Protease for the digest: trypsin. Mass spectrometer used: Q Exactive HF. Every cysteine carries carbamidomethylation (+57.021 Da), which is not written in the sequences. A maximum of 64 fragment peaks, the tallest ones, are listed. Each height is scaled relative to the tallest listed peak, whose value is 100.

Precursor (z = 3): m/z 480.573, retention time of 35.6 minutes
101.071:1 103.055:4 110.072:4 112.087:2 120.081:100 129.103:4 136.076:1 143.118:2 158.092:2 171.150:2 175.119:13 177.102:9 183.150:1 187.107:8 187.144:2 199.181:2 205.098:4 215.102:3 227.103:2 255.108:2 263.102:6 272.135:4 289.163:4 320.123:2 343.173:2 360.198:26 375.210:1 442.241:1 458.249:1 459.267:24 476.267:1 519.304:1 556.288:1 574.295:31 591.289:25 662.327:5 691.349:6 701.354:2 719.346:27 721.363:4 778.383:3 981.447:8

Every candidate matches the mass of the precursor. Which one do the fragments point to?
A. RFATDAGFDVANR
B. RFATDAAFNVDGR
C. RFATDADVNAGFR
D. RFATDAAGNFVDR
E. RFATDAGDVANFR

A, namely RFATDAGFDVANR.

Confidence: near certain, 99%
Peak annotations: 112.087 is R-NH3 immonium; 120.081 is F immonium; 158.092 is y1-NH3; 175.119 is y1; 177.102 is int GF-CO; 187.107 is int DV-CO; 205.098 is int GF; 215.102 is int DV; 263.102 is int FD; 272.135 is y2-NH3; 289.163 is y2; 320.123 is int GFD; 343.173 is y3-NH3; 360.198 is y3; 375.210 is b3; 442.241 is y4-NH3; 458.249 is b4-H2O; 459.267 is y4; 476.267 is b4; 556.288 is y5-H2O; 574.295 is y5; 591.289 is b5; 662.327 is b6; 691.349 is a7; 719.346 is b7; 721.363 is y6; 778.383 is y7; 981.447 is b9